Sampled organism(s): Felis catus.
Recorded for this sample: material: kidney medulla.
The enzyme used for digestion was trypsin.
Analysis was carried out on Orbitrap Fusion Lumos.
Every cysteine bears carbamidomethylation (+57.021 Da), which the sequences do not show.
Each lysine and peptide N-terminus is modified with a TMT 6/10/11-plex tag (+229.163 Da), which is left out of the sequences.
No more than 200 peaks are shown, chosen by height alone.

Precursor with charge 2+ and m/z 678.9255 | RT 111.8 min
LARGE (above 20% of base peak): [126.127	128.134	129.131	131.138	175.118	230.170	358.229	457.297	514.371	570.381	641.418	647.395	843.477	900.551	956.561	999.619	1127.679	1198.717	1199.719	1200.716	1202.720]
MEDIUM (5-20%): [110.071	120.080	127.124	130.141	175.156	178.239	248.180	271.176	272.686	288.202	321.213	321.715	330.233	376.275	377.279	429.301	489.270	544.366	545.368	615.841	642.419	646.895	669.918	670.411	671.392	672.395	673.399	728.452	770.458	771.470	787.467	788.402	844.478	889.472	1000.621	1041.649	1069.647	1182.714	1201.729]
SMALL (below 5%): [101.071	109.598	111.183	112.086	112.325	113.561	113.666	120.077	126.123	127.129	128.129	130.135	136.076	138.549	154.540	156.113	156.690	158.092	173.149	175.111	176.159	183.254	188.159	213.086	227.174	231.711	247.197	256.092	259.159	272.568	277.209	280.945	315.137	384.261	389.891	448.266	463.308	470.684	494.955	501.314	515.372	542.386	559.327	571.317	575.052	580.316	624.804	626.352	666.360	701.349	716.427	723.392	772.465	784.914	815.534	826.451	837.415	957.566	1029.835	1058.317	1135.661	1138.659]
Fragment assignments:
175.118	y1+ +R
288.202	y2+ +L
514.371	y4+ +LI
716.427	y6+ +SD
787.467	y7+ +A
900.551	y8+ +I
999.619	y9+ +V
358.229	b1+ +Q
457.297	b2+ +V
570.381	b3+ +I
641.418	b4+ +A
728.452	b5+ +S
843.477	b6+ +D
956.561	b7+ +L
1069.647	b8+ +I
158.092	y1-NH3+
271.176	y2-NH3+
384.261	y3-NH3+
826.451	b6-NH3+
330.233	a1+
429.301	a2+
542.386	a3+
1041.649	a8+
669.918	precursor-H2O++
670.411	precursor-NH3++
227.174	int. LI
101.071	imm Q
112.086	imm R-NH3
230.170	intact tag
126.123	reporter
126.127	reporter
127.124	reporter
127.129	reporter
128.129	reporter
128.134	reporter
129.131	reporter
130.135	reporter
130.141	reporter
131.138	reporter
515.372	y4+ isotope
642.419	b4+ isotope
844.478	b6+ isotope
957.566	b7+ isotope
1000.621	y9+ isotope
Putative peptide: QVIASDLILR
Reliability: 0.99
Modified residues: only the fixed ones | Calculated monoisotopic mass: 1355.8339 Da | Precursor mass error: +1.8 ppm | Explained intensity: 61% | Cleavages seen: 9 of 9 | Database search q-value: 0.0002 | Protein: EGF-like domain-containing protein (LRP2, A0ABI8A380) | Position in protein: 1637-1646 | Neutral mass: 1355.836 Da | Stretches of unproven order: none